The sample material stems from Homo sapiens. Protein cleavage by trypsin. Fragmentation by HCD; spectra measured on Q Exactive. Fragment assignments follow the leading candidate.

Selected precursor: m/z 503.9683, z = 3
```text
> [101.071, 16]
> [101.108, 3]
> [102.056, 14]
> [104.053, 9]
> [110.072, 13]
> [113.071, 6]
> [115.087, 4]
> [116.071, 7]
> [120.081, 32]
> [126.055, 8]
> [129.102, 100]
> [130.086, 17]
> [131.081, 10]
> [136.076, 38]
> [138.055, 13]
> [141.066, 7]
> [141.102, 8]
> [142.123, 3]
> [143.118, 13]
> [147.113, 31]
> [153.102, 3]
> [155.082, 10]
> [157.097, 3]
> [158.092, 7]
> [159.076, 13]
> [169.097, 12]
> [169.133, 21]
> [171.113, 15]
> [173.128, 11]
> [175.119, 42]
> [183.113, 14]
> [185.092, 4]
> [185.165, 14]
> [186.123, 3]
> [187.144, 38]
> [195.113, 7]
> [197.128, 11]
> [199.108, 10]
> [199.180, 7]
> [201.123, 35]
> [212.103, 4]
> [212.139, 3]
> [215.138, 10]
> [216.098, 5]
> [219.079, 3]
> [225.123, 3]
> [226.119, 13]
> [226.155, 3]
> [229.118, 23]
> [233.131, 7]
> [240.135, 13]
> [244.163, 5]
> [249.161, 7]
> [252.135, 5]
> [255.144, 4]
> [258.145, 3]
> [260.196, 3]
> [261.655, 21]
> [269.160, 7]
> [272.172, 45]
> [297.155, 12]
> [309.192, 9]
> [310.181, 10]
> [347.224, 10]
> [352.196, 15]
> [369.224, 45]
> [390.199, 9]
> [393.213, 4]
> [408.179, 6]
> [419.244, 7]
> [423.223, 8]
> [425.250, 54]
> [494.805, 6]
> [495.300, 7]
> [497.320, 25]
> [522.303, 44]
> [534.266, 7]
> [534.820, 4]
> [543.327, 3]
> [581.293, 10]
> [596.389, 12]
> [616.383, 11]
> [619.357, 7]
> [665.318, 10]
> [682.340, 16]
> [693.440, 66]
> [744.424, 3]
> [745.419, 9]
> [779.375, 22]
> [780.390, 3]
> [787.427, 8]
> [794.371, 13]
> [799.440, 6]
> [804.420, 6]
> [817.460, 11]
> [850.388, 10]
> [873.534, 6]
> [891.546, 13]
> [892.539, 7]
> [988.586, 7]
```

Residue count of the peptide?
Residues: 15.

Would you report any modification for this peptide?
No reportable modification.

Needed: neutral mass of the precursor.
1508.883 Da [(m/z − 1.00728) × 3].

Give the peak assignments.
693.440 [y_6] | 425.250 [b_5] | 369.224 [y_3] | 272.172 [y_2] | 522.303 [b_6] | 175.119 [y_1] | 497.320 [y_4] | 261.655 [b_6(2+)] | 352.196 [y_3-NH3] | 240.135 [internal PAA] | 891.546 [y_8] | 226.119 [internal GPA] | 596.389 [y_5] | 297.155 [internal GPAA] | 169.097 [b_2-NH3] | 817.460 [b_9] | 347.224 [y_6(2+)] | 310.181 [b_7(2+)] | 988.586 [y_9] | 619.357 [b_7] | 158.092 [y_1-NH3] | 249.161 [y_4(2+)] | 873.534 [y_8-H2O] | 799.440 [b_9-H2O] | 494.805 [y_9(2+)] | 534.820 [y_10-NH3(2+)] | 255.144 [y_2-NH3] | 393.213 [internal PPPT] | 101.108 [a_1] | 543.327 [y_10(2+)] | 186.123 [b_2]

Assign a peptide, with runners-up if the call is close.
KGPAAPPPTPVKPPR
Chance of being right: 0.99